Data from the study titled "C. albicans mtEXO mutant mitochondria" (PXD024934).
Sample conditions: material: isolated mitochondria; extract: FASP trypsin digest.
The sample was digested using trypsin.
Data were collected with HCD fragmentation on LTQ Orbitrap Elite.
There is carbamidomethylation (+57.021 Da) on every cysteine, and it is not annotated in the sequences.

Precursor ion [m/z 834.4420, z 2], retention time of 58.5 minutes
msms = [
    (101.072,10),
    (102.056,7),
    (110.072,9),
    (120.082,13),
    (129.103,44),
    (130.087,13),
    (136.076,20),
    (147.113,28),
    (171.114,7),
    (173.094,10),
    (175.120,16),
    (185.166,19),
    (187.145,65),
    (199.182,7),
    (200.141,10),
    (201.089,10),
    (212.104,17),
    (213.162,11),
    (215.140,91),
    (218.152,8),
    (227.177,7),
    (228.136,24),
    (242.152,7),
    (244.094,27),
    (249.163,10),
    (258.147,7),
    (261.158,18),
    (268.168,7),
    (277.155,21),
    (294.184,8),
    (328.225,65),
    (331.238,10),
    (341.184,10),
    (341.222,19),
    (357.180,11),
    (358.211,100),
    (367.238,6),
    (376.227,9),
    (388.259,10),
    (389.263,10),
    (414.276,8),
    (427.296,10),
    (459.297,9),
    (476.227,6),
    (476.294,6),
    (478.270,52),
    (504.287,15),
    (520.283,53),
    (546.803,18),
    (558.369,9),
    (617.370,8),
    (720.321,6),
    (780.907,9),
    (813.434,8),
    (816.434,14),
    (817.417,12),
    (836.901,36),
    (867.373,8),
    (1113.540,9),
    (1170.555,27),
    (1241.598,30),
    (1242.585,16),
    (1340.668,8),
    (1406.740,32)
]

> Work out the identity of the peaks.
y1 (147.11) | y2 (261.16) | y3 (358.21) | y8 (813.43) | y12 (1113.54) | y13 (1170.56) | y14 (1241.60) | y15 (1340.67) | b2 (215.14) | b3 (328.23) | b4 (427.30) | y1-H2O (129.10) | y1-NH3 (130.09) | y3-NH3 (341.18) | a2 (187.15) | int. VAG (228.14) | int. GGE (244.09) | int. GIP (268.17) | int. LVAG (341.22) | Imm-E (102.06)

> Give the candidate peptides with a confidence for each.
TILVAGGGGEGNNGIPNK - very strong

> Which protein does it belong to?
Guanine nucleotide-exchange factor SEC12 (SEC12, A0A1D8PPP9), residues 25 to 42.

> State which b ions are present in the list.
b2, b3 and b4.

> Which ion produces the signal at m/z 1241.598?
For m/z 1241.598, the assignment is y14: the last 14 residues (AGGGGEGNNGIPNK), charge 1+.

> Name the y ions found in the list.
y1, y2, y3, y8, y12, y13, y14 and y15.